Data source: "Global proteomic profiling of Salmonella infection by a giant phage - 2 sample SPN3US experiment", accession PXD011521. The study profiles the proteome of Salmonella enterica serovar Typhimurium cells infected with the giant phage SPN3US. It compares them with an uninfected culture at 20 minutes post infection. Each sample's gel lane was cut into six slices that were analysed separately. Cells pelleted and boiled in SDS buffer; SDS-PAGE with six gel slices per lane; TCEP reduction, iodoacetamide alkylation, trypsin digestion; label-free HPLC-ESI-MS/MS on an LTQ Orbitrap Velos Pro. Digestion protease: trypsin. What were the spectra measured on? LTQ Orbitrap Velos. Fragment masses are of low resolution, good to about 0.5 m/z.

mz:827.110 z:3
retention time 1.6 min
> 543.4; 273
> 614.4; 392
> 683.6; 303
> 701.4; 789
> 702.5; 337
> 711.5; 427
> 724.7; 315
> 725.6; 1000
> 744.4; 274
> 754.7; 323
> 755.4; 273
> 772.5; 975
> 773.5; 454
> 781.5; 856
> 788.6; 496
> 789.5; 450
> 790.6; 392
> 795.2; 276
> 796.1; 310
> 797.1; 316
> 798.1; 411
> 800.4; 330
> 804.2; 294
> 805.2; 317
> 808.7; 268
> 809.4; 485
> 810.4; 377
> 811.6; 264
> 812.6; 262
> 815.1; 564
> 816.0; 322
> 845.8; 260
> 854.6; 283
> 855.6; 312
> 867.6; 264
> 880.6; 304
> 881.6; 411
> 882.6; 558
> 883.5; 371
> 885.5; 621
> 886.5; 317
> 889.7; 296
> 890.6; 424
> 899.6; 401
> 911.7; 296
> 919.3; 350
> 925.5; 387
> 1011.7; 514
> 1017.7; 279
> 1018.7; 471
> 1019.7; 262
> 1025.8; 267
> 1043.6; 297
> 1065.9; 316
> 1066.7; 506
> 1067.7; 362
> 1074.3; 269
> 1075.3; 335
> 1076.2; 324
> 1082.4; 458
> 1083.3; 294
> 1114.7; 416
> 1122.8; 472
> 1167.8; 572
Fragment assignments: y_5 543.4; y_6 614.4; b_14 2+ 683.6; y_7 701.4; y_7 isotope 702.5; y_8-NH3 755.4; y_8 772.5; y_8 isotope 773.5; b_17 2+ 798.1; b_18 2+ 854.6; y_9-H2O 867.6; y_9 885.5; y_9 isotope 886.5; b_22 2+ 1025.8; y_11 1043.6; y_12 1114.7
Sequence: TEIIAETGAGQ[+0.9840]HGVASALASALLGLK
ID confidence: fair
Not ruled out: TEIIAETGAGQHGVASALASALLGLK with an M+1 precursor, speculative
The extra dalton could be deamidation or an isotope peak.